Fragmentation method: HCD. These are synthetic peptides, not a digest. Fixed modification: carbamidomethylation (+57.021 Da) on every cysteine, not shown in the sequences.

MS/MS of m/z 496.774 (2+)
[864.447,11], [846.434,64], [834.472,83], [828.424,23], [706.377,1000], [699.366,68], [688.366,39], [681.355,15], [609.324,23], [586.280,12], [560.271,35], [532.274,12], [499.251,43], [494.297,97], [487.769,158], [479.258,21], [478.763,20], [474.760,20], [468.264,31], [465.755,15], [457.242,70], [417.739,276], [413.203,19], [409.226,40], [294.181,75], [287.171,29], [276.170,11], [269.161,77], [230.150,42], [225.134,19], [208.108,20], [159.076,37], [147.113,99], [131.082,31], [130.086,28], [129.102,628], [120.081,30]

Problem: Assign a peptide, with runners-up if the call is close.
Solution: GTKPDSLFK (confidence 0.99)

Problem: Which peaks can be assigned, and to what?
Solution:
mz,ion
147.113,y1 +K
294.181,y2 +F
494.297,y4 +SL
609.324,y5 +D
706.377,y6 +P
834.472,y7 +K
417.739,y7(2+)
468.264,y8(2+) +T
159.076,b2 +GT
287.171,b3 +K
499.251,b5 +PD
586.280,b6 +S
699.366,b7 +L
846.434,b8 +F
129.102,y1-H2O
130.086,y1-NH3
276.170,y2-H2O
688.366,y6-H2O
409.226,y7-NH3(2+)
269.161,b3-H2O
681.355,b7-H2O
828.424,b8-H2O
131.082,a2
487.769,precursor-H2O(2+)
230.150,int TK
413.203,int PDSL
560.271,int PDSLF
120.081,imm(F)